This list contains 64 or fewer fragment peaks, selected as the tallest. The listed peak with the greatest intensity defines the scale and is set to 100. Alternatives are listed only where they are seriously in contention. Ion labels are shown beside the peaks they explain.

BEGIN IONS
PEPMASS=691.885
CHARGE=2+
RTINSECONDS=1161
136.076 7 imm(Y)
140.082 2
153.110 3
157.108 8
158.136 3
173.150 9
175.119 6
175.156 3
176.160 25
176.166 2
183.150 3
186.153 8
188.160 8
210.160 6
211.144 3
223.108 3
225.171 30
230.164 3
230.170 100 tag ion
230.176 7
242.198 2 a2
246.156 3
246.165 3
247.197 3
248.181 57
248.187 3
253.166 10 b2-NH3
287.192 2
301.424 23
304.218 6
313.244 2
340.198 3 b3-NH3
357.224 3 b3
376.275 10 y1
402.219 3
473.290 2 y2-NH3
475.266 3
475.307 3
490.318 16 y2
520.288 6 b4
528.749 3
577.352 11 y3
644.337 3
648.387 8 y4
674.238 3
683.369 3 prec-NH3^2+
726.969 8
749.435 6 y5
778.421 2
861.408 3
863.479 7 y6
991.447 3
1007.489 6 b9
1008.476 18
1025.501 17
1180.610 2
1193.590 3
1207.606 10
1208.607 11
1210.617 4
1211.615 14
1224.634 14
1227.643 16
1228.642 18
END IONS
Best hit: RLSYNTASNK[TMT6plex] - confident, 99%
Modified residues: a TMT 6/10/11-plex tag on K10
Molecular formula: C56[13C]4H100N17[15N]O19
Intensity explained: 34%
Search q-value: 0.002
Observed mass: 1381.755 Da

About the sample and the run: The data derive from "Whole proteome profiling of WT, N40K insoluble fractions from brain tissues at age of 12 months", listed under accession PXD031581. Source organism: Mus musculus. Proteolytic enzyme: trypsin. Measured on Q Exactive HF (HCD).